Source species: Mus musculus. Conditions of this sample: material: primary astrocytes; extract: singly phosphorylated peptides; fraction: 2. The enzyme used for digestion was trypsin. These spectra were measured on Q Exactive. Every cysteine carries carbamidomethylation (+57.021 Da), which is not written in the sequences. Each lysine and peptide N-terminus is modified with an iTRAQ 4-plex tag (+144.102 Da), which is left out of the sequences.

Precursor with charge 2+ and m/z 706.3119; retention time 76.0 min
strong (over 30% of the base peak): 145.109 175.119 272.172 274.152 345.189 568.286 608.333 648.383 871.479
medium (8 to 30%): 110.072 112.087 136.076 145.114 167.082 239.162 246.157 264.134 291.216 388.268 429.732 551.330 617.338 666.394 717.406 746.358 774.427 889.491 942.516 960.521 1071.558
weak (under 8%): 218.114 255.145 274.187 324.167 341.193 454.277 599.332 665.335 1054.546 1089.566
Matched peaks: y1 175.119, y2 272.172, y6 746.358, b1 274.152, b2 345.189, y2-NH3 255.145, y3-H3PO4 341.193, y4-H3PO4 454.277, y5-H3PO4 551.330, y6-H3PO4 648.383, b5-H3PO4 568.286, b6-H3PO4 665.335, a1 246.157, immonium R-NH3 112.087, cleaved tag 145.109
Best hit: EAPGS(ph)PPLS(ph)PR, high, 99%
Calculated monoisotopic mass: 1410.6067 Da
Mass error: +1.8 ppm
Explained intensity: 59%
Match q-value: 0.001
Taxon: Mus musculus
Precursor neutral mass: 1410.609 Da
Residues whose order the peaks leave open: P3-S5, P6-S9